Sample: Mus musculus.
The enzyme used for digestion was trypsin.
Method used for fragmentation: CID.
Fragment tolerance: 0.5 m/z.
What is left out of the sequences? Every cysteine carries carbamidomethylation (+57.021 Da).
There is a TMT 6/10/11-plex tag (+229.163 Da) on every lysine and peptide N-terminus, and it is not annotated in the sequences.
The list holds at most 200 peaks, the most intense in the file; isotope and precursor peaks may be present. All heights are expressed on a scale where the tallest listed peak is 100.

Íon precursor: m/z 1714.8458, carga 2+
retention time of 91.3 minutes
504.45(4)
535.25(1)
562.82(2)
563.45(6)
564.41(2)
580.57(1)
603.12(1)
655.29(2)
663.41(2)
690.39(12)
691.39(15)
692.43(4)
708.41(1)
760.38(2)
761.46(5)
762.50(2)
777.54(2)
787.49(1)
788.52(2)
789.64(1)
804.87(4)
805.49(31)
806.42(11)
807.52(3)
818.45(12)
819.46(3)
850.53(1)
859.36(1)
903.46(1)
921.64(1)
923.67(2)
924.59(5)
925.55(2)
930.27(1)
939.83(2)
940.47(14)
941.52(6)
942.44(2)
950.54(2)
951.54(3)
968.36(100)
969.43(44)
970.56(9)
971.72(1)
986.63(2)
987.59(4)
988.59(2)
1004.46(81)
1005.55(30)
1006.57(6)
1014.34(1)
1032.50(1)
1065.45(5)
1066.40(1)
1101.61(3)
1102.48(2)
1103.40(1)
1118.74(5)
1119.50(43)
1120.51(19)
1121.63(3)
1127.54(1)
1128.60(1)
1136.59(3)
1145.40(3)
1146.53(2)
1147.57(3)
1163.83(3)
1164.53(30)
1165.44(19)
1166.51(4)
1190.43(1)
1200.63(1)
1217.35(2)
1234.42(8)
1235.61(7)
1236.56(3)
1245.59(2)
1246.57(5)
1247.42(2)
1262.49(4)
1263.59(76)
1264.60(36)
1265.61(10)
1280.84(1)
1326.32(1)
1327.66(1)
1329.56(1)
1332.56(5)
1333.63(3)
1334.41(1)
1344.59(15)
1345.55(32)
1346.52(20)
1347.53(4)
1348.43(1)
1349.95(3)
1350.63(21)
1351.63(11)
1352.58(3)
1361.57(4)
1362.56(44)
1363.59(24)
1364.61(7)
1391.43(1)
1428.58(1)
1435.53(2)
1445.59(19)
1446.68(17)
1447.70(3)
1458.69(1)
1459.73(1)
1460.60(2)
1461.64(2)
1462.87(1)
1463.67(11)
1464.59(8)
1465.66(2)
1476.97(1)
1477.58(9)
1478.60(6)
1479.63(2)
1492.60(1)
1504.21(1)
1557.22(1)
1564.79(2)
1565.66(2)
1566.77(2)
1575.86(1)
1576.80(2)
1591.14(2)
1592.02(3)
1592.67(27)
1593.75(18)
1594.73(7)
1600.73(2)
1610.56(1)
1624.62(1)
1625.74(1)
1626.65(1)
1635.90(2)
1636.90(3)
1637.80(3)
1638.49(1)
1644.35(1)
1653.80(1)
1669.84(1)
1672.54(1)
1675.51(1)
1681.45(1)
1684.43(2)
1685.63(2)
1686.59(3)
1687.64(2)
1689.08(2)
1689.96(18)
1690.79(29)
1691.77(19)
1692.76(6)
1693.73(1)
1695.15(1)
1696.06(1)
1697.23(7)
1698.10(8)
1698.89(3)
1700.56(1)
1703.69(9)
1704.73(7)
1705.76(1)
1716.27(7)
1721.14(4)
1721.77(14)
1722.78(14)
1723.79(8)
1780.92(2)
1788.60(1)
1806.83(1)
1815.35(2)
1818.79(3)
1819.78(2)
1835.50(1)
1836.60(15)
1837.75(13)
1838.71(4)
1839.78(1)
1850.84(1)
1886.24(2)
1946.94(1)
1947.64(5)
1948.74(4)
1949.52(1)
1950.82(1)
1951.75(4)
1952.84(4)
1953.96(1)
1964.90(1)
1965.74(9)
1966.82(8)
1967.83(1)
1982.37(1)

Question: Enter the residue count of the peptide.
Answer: The peptide has 25 residues.

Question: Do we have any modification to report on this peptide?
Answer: No modification to report.

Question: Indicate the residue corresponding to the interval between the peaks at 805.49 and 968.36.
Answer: Delta = 162.87; match: tyrosine (Y) (residue mass 163.06).

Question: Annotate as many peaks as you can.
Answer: 690.39 is y3 +WQK, 761.46 is y4 +A, 818.45 is y5 +G, 1004.46 is y6 +W, 1119.50 is y7 +D, 1234.42 is y8 +D, 1362.56 is y9 +Q, 1477.58 is y10 +D, 1721.77 is y12 +PF, 1836.60 is y13 +D, 1965.74 is y14 +E, 691.39 is b4, 805.49 is b5 +N, 968.36 is b6 +Y, 1065.45 is b7 +P, 1164.53 is b8 +V, 1263.59 is b9 +V, 1350.63 is b10 +S, 1463.67 is b11 +I, 1592.67 is b12 +E, 1344.59 is y9-H2O, 1345.55 is y9-NH3, 1703.69 is y12-H2O, 1818.79 is y13-H2O, 950.54 is b6-H2O, 1147.57 is b8-NH3, 1245.59 is b9-H2O, 1246.57 is b9-NH3, 1332.56 is b10-H2O, 1445.59 is b11-H2O, 1690.79 is b13-NH3, 940.47 is a6, 1136.59 is a8, 692.43 is b4 M+1, 762.50 is y4 M+1, 806.42 is b5 M+1, 819.46 is y5 M+1, 969.43 is b6 M+1, 1005.55 is y6 M+1, 1066.40 is b7 M+1, 1120.51 is y7 M+1, 1165.44 is b8 M+1, 1247.42 is b9-NH3 M+1, 1264.60 is b9 M+1, 1346.52 is y9-NH3 M+1, 1351.63 is b10 M+1, 1363.59 is y9 M+1, 1464.59 is b11 M+1, 1478.60 is y10 M+1, 1593.75 is b12 M+1, 1691.77 is b13-NH3 M+1, 1722.78 is y12 M+1, 1837.75 is y13 M+1, 1966.82 is y14 M+1

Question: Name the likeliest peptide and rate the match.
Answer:
- SFVQNYPVVSIEDPFDQDDWGAWQK - 0.99